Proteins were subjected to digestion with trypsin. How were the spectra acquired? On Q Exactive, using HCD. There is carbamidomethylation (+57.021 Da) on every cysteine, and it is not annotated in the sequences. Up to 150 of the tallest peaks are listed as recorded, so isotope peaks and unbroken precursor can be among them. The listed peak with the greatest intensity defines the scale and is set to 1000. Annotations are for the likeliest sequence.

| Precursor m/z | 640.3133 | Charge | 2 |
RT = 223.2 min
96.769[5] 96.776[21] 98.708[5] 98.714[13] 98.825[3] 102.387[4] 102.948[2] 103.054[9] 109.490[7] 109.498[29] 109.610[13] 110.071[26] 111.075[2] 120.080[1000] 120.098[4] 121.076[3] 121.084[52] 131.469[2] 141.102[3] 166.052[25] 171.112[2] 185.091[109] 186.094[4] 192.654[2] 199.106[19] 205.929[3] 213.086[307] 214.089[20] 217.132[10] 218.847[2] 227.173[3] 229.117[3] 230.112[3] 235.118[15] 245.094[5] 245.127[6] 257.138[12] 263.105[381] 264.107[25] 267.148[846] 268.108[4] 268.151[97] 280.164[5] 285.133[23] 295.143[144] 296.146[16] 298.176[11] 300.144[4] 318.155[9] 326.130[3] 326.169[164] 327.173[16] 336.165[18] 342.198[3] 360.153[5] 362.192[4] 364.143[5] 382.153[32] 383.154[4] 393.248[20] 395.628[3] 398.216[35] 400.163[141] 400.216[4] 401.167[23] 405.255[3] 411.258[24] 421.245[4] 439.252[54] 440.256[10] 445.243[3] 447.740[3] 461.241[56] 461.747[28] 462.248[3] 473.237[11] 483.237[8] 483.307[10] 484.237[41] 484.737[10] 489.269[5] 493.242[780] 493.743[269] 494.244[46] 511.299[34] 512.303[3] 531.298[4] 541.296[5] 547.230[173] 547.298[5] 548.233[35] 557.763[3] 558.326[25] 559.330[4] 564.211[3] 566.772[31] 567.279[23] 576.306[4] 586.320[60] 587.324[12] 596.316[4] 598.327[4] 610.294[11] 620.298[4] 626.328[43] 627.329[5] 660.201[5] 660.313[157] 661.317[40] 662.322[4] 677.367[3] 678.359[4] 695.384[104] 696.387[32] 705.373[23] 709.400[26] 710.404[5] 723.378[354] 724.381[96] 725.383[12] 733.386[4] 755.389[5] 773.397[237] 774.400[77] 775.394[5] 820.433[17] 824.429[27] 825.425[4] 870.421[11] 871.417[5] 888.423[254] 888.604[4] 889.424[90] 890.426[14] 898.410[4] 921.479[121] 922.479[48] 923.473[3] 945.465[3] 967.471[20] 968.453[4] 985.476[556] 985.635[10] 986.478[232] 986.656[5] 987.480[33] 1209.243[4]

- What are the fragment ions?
  110.07 imm. H | 111.08 imm. H isotope | 120.08 imm. F | 121.08 imm. F isotope | 166.05 y1 | 185.09 PD-CO internal | 186.09 PD-CO internal isotope | 199.11 y2-CH4SO | 213.09 PD internal | 214.09 PD internal isotope | 217.13 FP-CO internal | 227.17 LL internal | 229.12 DL internal | 235.12 HP internal | 245.09 y2-H2O | 245.13 FP internal | 257.14 FH-CO internal | 263.11 y2 | 264.11 y2 isotope | 267.15 a2 | 268.15 a2 isotope | 285.13 FH internal | 295.14 b2 | 296.15 b2 isotope | 326.17 PDL internal | 327.17 PDL internal isotope | 336.17 y3-CH4SO | 342.20 DLL internal | 360.15 FPD internal | 382.15 y3-H2O | 383.15 y3-H2O isotope | 398.22 LFH internal | 400.16 y3 | 401.17 y3 isotope | 439.25 PDLL internal | 440.26 PDLL internal isotope | 461.24 y8-CH4SO^2 | 461.75 y8-CH4SO^2 isotope | 462.25 y8-CH4SO^2 2nd isotope | 473.24 FPDL internal | 484.24 y8-H2O^2 | 484.74 y8-H2O^2 isotope | 489.27 DLLF internal | 493.24 y8^2 | 493.74 y8^2 isotope | 494.24 y8^2 2nd isotope | 511.30 LLFH internal | 512.30 LLFH internal isotope | 547.23 y4 | 548.23 y4 isotope | 566.77 y9^2 | 567.28 y9^2 isotope | 586.32 PDLLF internal | 587.32 PDLLF internal isotope | 596.32 y5-CH4SO | 620.30 b5 | 660.31 y5 | 661.32 y5 isotope | 662.32 y5 2nd isotope | 709.40 y6-CH4SO | 710.40 y6-CH4SO isotope | 723.38 PDLLFH internal | 724.38 PDLLFH internal isotope | 725.38 PDLLFH internal 2nd isotope | 733.39 b6 | 773.40 y6 | 774.40 y6 isotope | 824.43 y7-CH4SO | 825.43 y7-CH4SO isotope | 870.42 y7-H2O | 871.42 y7-H2O isotope | 888.42 y7 | 889.42 y7 isotope | 890.43 y7 2nd isotope | 921.48 y8-CH4SO | 922.48 y8-CH4SO isotope | 967.47 y8-H2O | 985.48 y8 | 986.48 y8 isotope | 987.48 y8 2nd isotope

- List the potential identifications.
  FFPDLLFHPM(+15.99)
Confidence in the match: 99%

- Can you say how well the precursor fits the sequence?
  theoretical_mz=640.3126; error=+1.0 ppm.